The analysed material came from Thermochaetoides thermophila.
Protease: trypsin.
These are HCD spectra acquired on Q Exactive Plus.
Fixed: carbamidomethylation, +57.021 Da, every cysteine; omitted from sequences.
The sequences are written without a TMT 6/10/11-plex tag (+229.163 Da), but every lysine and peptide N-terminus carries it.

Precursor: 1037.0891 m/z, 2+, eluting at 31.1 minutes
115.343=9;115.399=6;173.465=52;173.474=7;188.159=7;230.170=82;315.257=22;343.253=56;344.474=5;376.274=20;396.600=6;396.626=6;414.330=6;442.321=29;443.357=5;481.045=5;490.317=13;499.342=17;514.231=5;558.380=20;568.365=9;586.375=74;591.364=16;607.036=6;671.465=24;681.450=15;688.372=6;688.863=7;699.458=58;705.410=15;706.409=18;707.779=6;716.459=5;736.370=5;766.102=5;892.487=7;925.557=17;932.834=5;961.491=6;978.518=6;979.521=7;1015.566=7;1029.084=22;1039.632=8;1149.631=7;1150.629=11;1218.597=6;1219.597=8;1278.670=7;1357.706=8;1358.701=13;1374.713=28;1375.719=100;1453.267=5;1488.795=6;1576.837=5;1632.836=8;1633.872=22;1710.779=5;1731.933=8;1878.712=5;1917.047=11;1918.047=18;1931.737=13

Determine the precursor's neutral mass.
The neutral mass is 2072.164 Da, from (m/z − 1.00728) × 2.

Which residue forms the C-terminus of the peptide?
That is lysine (K).

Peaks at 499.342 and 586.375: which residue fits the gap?
It works out to 87.033, which fits serine (S) (residue mass 87.032).

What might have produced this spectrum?
LVGSIPELGSWNTNK (confidence 0.99)

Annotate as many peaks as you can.
376.274 y1, 490.317 y2, 591.364 y3, 705.410 y4, 978.518 y6, 1374.713 y10, 343.253 b1, 442.321 b2, 499.342 b3, 586.375 b4, 699.458 b5, 925.557 b7, 961.491 y6-NH3, 568.365 b4-H2O, 681.450 b5-H2O, 315.257 a1, 414.330 a2, 558.380 a4, 671.465 a5, 230.170 whole tag, 979.521 y6 isotope